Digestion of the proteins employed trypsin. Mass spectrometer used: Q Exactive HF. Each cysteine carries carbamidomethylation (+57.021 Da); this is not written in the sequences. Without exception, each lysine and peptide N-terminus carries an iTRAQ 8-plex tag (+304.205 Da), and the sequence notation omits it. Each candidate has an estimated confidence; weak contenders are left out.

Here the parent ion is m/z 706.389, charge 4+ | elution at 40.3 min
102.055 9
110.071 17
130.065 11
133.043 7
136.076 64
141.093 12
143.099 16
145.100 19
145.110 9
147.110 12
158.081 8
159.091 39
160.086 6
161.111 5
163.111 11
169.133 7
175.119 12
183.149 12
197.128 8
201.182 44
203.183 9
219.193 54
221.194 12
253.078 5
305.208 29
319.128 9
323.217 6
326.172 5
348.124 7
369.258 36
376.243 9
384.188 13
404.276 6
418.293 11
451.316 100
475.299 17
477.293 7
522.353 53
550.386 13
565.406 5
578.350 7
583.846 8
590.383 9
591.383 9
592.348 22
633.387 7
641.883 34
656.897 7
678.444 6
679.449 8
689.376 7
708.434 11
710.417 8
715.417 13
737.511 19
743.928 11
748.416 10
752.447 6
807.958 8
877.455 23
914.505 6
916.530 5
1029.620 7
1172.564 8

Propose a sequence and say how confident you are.
KPDSFVFGQSGAGNNWAK (confidence 99%)

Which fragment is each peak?
159.091	imm W
369.258	b1^2
451.316	y1
475.299	b3^2
522.353	y2
592.348	b5^2
641.883	b6^2
708.434	y3
715.417	b7^2
737.511	b1
743.928	b8^2
807.958	b9^2

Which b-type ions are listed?
b1, b3, b5, b6, b7, b8 and b9.

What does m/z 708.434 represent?
m/z 708.434, ion y3, the last 3 residues (WAK), charge 1+.

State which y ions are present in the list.
y1, y2 and y3.